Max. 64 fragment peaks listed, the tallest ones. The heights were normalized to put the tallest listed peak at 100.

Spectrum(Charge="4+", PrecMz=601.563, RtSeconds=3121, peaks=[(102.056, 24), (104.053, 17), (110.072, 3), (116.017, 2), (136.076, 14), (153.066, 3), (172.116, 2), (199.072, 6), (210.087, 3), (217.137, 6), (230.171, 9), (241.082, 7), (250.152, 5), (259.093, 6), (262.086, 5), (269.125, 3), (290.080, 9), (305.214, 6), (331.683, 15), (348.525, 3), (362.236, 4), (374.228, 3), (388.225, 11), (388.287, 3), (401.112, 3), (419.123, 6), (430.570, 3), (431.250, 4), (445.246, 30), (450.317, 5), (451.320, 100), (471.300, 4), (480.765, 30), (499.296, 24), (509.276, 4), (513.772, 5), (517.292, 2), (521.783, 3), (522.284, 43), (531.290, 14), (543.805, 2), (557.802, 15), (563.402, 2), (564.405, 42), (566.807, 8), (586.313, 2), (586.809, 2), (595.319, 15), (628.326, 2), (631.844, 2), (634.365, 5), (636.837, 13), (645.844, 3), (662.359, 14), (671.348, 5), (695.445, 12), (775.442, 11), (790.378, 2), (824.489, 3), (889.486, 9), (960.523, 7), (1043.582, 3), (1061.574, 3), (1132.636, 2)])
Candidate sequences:
#1 [TMTpro]-GHYLNATAGTC[Carbamidomethyl]EEMIK[TMTpro] 50%
#2 [TMTpro]-GHYLNATAGTC[Carbamidomethyl]EEMLK[TMTpro] 50%
The sequence fits with Ile and with Leu.
Neutral mass: 2402.223 Da
Assigned peaks for the leading candidate:
ion	m/z
E immonium	102.06
M immonium	104.05
H immonium	110.07
Y immonium	136.08
int EE-H2O	241.08
b2++	250.15
int EE	259.09
int TC[Carbamidomethyl]	262.09
int C[Carbamidomethyl]E	290.08
cleaved tag	305.21
b3++	331.68
b1	362.24
b4++	388.23
int C[Carbamidomethyl]EE-H2O	401.11
int C[Carbamidomethyl]EE	419.12
b5++	445.25
y1	451.32
a2	471.30
b6++	480.77
b2	499.30
b7-H2O++	522.28
b7++	531.29
b8-H2O++	557.80
y2	564.41
b8++	566.81
b9-H2O++	586.31
b9-NH3++	586.81
b9++	595.32
a3	634.37
b10-H2O++	636.84
b10++	645.84
b3	662.36
y3	695.45
b4	775.44
b12++	790.38
y4	824.49
b5	889.49
b6	960.52
b7	1061.57

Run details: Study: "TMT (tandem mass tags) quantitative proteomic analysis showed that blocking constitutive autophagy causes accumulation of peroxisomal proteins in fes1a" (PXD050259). The sample derives from Arabidopsis thaliana. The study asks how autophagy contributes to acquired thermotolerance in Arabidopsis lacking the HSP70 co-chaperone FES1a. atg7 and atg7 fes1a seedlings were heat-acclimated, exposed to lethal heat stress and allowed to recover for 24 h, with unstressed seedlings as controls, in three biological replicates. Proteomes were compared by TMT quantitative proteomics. Experimental condition: material: seedlings; medium: MS solid medium. Enzyme: trypsin. The measurements used Q Exactive HF as the mass spectrometer and HCD for fragmentation.